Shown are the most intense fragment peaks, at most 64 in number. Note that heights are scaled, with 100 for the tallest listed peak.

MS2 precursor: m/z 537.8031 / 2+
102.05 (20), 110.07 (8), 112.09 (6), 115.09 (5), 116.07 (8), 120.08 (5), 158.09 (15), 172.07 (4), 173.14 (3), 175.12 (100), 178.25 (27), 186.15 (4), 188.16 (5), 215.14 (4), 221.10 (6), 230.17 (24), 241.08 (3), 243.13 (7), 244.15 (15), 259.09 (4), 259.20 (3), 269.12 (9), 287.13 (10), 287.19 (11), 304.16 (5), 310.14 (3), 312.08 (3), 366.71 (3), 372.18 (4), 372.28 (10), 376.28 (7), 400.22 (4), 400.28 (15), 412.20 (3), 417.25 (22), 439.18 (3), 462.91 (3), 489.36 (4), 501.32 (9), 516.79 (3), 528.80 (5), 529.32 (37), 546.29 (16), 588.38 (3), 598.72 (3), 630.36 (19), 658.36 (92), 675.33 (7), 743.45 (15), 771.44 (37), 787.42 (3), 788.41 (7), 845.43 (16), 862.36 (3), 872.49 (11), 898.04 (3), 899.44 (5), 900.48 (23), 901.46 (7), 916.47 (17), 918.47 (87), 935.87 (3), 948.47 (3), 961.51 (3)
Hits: {"[TMT6plex]-GLEELER": "99%"}
Modifications: a TMT 6/10/11-plex tag on the N-terminus
Formula: C43[13C]4H80N11[15N]O16
Calculated mass: 1073.5920 Da
Share of listed intensity explained: 66%
Backbone bonds with an ion: 6 of 6
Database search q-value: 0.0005
Taxon: Homo sapiens
Observed mass: 1073.592 Da
Stretches of unproven order: none
Interpreted peaks: 102.05 [imm(E)], 112.09 [imm(R-17)], 158.09 [y1-17], 175.12 [y1], 215.14 [internal LE-28], 230.17 [whole tag], 241.08 [internal EE-18], 243.13 [internal LE], 259.09 [internal EE], 259.20 [a1], 287.13 [y2-17], 287.19 [b1], 304.16 [y2], 372.18 [internal LEE], 372.28 [a2], 400.22 [y3-17], 400.28 [b2], 417.25 [y3], 501.32 [a3], 528.80 [p-18^2+], 529.32 [b3], 546.29 [y4], 630.36 [a4], 658.36 [b4], 675.33 [y5], 743.45 [a5], 771.44 [b5], 788.41 [y6], 872.49 [a6], 900.48 [b6]

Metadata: The sample originates from Homo sapiens. Recorded for this sample: material: secretome (cell culture supernatant). Cleaved with trypsin. Which instrument? Q Exactive.